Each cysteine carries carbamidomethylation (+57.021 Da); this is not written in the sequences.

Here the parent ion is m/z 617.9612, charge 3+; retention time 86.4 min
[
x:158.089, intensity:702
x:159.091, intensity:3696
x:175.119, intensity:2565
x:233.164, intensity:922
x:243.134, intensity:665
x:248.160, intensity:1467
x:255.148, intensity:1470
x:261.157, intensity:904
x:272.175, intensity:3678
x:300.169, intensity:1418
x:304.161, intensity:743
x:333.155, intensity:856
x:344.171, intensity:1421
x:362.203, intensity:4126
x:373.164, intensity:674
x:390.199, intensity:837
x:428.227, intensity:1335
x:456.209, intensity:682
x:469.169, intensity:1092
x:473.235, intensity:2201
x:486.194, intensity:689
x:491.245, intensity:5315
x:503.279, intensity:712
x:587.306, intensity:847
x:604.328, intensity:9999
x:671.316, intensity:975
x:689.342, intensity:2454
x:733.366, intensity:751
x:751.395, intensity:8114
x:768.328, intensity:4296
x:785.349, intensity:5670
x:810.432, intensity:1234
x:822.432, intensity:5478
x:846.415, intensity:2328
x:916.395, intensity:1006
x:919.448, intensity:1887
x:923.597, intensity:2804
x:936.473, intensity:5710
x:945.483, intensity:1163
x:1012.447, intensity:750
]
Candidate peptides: {"WLQENNMNAFLENTK": "99%"}
PTMs: none
Formula: C81H122N22O26S
Monoisotopic mass: 1850.8621 Da
Matched intensity: 77%
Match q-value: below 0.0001
Protein: Cytosol aminopeptidase (g.23115, A0A1B6EK62)
Peak annotations:
[
x:158.089, intensity:702, label:?
x:159.091, intensity:3696, label:immonium W
x:175.119, intensity:2565, label:?
x:233.164, intensity:922, label:internal FL-CO
x:243.134, intensity:665, label:internal LE
x:248.160, intensity:1467, label:y2
x:255.148, intensity:1470, label:?
x:261.157, intensity:904, label:internal FL
x:272.175, intensity:3678, label:a2
x:300.169, intensity:1418, label:b2
x:304.161, intensity:743, label:?
x:333.155, intensity:856, label:internal NAF
x:344.171, intensity:1421, label:?
x:362.203, intensity:4126, label:y3
x:373.164, intensity:674, label:?
x:390.199, intensity:837, label:internal FLE
x:428.227, intensity:1335, label:b3
x:456.209, intensity:682, label:?
x:469.169, intensity:1092, label:?
x:473.235, intensity:2201, label:y4-H2O
x:486.194, intensity:689, label:internal QENN
x:491.245, intensity:5315, label:y4
x:503.279, intensity:712, label:?
x:587.306, intensity:847, label:y5-NH3
x:604.328, intensity:9999, label:y5
x:671.316, intensity:975, label:b5
x:689.342, intensity:2454, label:?
x:733.366, intensity:751, label:?
x:751.395, intensity:8114, label:y6
x:768.328, intensity:4296, label:b6-NH3
x:785.349, intensity:5670, label:b6
x:810.432, intensity:1234, label:?
x:822.432, intensity:5478, label:y7
x:846.415, intensity:2328, label:?
x:916.395, intensity:1006, label:b7
x:919.448, intensity:1887, label:y8-NH3
x:923.597, intensity:2804, label:?
x:936.473, intensity:5710, label:y8
x:945.483, intensity:1163, label:?
x:1012.447, intensity:750, label:?
]

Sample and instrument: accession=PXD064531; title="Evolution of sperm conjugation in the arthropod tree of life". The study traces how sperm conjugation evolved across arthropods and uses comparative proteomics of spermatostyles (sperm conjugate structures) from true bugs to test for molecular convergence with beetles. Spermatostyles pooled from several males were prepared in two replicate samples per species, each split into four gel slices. Spermatostyles microdissected from seminal vesicles, sperm removed, solubilised in Laemmli buffer, separated by SDS-PAGE into 4 slices, in-gel trypsin digestion; nanoLC C18 90 min gradient on Orbitrap Fusion Lumos, data-dependent top-20 CID MS/MS. Conditions of this sample: organism: Cuerna striata; material: spermatostyles (pooled from several males); extract: SDS-PAGE gel slice, in-gel tryptic digest; fraction: gel slice 2. The peptides come from proteins digested with trypsin. Instrument: Orbitrap Fusion Lumos.